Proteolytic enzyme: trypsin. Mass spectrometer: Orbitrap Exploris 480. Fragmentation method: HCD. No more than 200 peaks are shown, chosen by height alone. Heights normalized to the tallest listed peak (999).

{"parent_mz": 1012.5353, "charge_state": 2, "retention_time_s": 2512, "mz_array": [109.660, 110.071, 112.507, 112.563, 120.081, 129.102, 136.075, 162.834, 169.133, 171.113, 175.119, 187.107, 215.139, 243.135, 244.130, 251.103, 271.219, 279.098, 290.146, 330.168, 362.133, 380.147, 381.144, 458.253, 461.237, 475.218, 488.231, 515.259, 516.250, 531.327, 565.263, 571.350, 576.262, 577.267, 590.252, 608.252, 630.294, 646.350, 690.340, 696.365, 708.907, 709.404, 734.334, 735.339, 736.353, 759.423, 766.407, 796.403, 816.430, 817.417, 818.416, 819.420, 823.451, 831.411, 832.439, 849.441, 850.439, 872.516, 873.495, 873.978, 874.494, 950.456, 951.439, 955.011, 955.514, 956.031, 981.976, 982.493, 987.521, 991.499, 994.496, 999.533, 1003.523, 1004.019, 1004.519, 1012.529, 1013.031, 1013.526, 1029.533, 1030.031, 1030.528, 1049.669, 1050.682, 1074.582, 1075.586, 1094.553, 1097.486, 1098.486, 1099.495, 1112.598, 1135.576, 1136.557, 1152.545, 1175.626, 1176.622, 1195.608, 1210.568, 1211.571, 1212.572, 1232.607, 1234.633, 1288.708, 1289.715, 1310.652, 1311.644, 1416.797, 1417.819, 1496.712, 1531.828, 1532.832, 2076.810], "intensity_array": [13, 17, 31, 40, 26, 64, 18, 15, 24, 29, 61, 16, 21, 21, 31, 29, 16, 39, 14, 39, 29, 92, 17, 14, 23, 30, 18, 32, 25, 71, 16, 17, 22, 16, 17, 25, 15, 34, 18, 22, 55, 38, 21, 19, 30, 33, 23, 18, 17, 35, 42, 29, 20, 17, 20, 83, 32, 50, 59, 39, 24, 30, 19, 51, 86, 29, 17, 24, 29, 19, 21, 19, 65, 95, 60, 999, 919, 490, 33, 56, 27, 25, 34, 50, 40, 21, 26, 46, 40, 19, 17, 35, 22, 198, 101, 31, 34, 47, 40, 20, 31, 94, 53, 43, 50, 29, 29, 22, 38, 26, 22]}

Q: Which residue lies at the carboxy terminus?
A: That is arginine (R).

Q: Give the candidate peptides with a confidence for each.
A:
* DYTLDKITSDILDLKDR, 0.99

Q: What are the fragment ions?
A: immonium Y = 136.075; y1 = 175.119; internal TL = 215.139; internal DK = 244.130; a2 = 251.103; b2 = 279.098; y2 = 290.146; internal TLD = 330.168; b3-H2O = 362.133; b3 = 380.147; b4-H2O = 475.218; y4 = 531.327; b5-H2O = 590.252; b5 = 608.252; y5 = 646.350; y12++ = 708.907; y12++ isotope = 709.404; b6 = 736.353; y6 = 759.423; y13++ = 766.407; b7-H2O = 831.411; b7 = 849.441; b7 isotope = 850.439; y7 = 872.516; y15++ = 873.495; y16++ = 955.011; y16++ isotope = 955.514; parent-H2O++ = 1003.523; parent-NH3++ = 1004.019; parent-NH3++ isotope = 1004.519; parent++ = 1012.529; parent++ isotope = 1013.031; parent++ 2nd isotope = 1013.526; y9 = 1074.582; y9 isotope = 1075.586; b10 = 1152.545; y10 = 1175.626; y10 isotope = 1176.622; y11 = 1288.708; y11 isotope = 1289.715; y12 = 1416.797; y13 = 1531.828; y13 isotope = 1532.832

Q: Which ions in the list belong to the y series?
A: y1, y2, y4, y5, y6, y7, y9, y10, y11, y12, y13, y15 and y16.